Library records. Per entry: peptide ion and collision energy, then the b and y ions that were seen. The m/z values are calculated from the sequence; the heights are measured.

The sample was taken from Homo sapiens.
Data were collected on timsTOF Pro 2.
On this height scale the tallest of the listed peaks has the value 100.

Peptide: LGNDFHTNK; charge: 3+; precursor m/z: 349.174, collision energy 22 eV
261.156 42 y2+
362.203 89 y3+
381.182 89 y6++
438.204 48 y7++
466.715 100 y8++
499.262 62 y4+
646.331 63 y5+
684.310 86 b6+
761.358 43 y6+

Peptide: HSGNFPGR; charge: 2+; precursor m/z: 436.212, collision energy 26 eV
329.193 48 y3+
543.231 48 b5+
590.305 78 y5+
647.326 80 y6+
697.305 94 b7+
734.358 100 y7+

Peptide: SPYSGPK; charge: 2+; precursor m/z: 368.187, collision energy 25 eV
244.166 16 y2+
301.187 13 y3+
348.155 14 b3+
388.219 51 y4+
435.187 3 b4+
492.209 6 b5+
551.282 100 y5+
648.335 17 y6+

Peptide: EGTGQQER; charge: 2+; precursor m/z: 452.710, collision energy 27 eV
304.162 42 y2+
432.220 73 y3+
560.279 46 y4+
601.258 25 b6+
617.300 100 y5+
718.348 63 y6+
775.369 46 y7+

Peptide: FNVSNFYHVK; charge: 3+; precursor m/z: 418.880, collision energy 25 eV
246.181 100 y2+
262.119 36 b2+
361.187 67 b3+
383.240 52 y3+
447.727 81 y7++
546.303 16 y4+
693.372 36 y5+
807.415 81 y6+
894.447 77 y7+

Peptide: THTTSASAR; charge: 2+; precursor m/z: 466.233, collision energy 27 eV
239.114 52 b2+
333.188 10 y3+
340.162 6 b3+
404.225 7 y4+
441.209 6 b4+
491.257 24 y5+
528.241 2 b5+
592.305 29 y6+
686.310 2 b7+
693.353 100 y7+
757.348 6 b8+
830.411 6 y8+

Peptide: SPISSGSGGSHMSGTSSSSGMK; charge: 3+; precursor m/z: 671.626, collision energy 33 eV
298.176 49 b3+
335.175 30 y3+
385.208 35 b4+
422.207 30 y4+
472.240 13 b5+
477.717 30 b11++
509.239 25 y5+
529.262 45 b6+
543.238 26 b12++
598.755 34 y12++
642.271 39 y13++
673.315 42 b8+
683.303 11 y7+
699.293 33 y15++
742.809 42 y16++
771.320 52 y17++
814.836 50 y18++
817.369 27 b10+
841.372 25 y9+
858.352 100 y19++
914.894 46 y20++
928.404 12 y10+
1059.445 12 y11+
1340.557 11 y14+

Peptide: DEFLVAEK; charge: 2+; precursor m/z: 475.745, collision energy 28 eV
245.077 40 b2+
276.155 34 y2+
347.193 26 y3+
392.145 65 b3+
446.261 48 y4+
559.345 100 y5+
706.413 41 y6+

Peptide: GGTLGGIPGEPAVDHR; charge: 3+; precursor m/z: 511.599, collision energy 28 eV
216.098 14 b3+
312.178 49 y2+
347.685 46 y6++
386.203 16 b5+
427.205 56 y3+
440.717 13 y8++
443.225 8 b6+
489.244 92 y9++
526.273 40 y4+
556.309 27 b7+
597.310 46 y5+
602.807 41 y12++
694.363 100 y6+
823.406 16 y7+
839.426 7 b10+
880.427 42 y8+
977.480 28 y9+

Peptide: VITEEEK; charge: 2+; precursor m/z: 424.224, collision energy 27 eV
213.160 1 b2+
276.155 12 y2+
405.198 13 y3+
534.241 18 y4+
635.288 100 y5+
748.372 20 y6+